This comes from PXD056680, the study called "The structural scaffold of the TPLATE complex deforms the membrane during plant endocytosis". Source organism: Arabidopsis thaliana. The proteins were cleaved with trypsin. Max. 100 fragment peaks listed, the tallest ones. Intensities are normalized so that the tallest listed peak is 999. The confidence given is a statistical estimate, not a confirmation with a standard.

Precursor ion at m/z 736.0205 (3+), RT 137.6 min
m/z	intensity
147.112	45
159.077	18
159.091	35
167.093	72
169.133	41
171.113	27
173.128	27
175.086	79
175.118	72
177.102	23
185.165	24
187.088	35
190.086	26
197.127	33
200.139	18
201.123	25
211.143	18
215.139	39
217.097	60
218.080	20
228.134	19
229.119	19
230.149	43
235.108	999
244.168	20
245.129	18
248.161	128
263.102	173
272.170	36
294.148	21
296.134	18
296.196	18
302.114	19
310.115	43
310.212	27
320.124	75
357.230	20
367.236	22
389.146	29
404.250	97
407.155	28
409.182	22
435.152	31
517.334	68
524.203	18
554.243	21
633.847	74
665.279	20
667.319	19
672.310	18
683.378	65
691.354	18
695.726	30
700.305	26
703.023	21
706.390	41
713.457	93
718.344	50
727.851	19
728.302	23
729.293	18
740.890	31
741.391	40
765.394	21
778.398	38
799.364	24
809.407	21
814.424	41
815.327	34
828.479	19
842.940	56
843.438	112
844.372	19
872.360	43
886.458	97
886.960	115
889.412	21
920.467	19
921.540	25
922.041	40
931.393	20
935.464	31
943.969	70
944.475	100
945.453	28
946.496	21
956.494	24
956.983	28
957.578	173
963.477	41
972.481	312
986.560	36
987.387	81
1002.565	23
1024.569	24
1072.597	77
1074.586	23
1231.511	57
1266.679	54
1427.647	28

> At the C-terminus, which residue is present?
Lysine (K)

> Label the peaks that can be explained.
147.112: y1 +K
248.161: y2 +T
404.250: y4 +GV
517.334: y5 +L
713.457: y7 +PV
357.230: y7^2
957.578: y9 +PF
1072.597: y10 +D
1266.679: y11 +H(+57.02)
633.847: y11^2
683.378: y12^2 +V
740.890: y13^2 +D
814.424: y14^2 +F
842.940: y15^2 +G
886.458: y16^2 +S
943.969: y17^2 +D
972.481: y18^2 +G
263.102: b2 +DF
320.124: b3 +G
435.152: b4 +D
230.149: y2-H2O
935.464: y17-NH3^2
963.477: y18-H2O^2
302.114: b3-H2O
235.108: a2
407.155: a4
169.133: PV-CO internal
171.113: LG internal
173.128: VT-CO internal
197.127: PV internal
201.123: VT internal
245.129: PF internal
310.115: H(+57.02)D internal
310.212: PVL internal
367.236: PVLG internal
409.182: DVH(+57.02) internal
741.391: y13^2 M+1
843.438: y15^2 M+1
886.960: y16^2 M+1
944.475: y17^2 M+1

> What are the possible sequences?
DFGDSGFDVH(+57.02)DPFPVLGVTK (0.90)

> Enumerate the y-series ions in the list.
y1, y2, y4, y5, y7, y9, y10, y11, y12, y13, y14, y15, y16, y17 and y18.

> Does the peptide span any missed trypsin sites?
No missed cleavages.

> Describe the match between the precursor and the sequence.
A theoretical m/z of 736.0199 puts the error at +0.8 ppm.

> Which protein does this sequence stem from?
Uncharacterized protein (AXX17_At3g44550, A0A178V8C7), residues 469 to 488; number of other genes with the same peptide: 5.